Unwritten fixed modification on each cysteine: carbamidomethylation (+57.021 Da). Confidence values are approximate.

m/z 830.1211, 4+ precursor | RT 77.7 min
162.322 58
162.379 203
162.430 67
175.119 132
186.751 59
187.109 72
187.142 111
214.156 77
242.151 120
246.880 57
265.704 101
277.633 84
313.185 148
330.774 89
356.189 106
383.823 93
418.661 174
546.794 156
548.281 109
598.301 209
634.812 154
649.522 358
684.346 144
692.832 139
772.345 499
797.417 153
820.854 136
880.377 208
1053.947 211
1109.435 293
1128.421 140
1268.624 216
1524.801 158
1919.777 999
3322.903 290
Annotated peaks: {"y16": 1919.777, "y13^2": 772.345, "y11": 1268.624, "b6": 598.301, "y15^2": 880.377, "y11^2": 634.812, "y6": 797.417, "b3": 313.185, "y5": 684.346, "y14-H2O^2": 820.854, "y1": 175.119, "b2": 242.151, "a2": 214.156, "SV internal": 187.109}
Ranking:
#1 QLAPGMVQQMQSVCTDCN[Deamidated]GEGEVIHEKDR, probability 90%
Modifications: deamidation on N18 | Formula: C133H217N41O50S4 | Theoretical neutral mass: 3316.4581 Da | Share of listed intensity explained: 52% | Protein: DnaJ homolog subfamily A member 2 (LOC113100340, A0A6P6PH72) | Order taken from the database: Q1-L2, P4-M6, V7-V13, T15-D16, C17-N18, G19-V23, H25-D28

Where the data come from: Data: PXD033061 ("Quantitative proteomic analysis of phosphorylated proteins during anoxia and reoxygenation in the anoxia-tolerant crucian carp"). Sample organism: Carassius carassius. Sample details: material: brain; extract: phosphopeptides (TiO2 enrichment). The protease used was trypsin. Recorded on Q Exactive.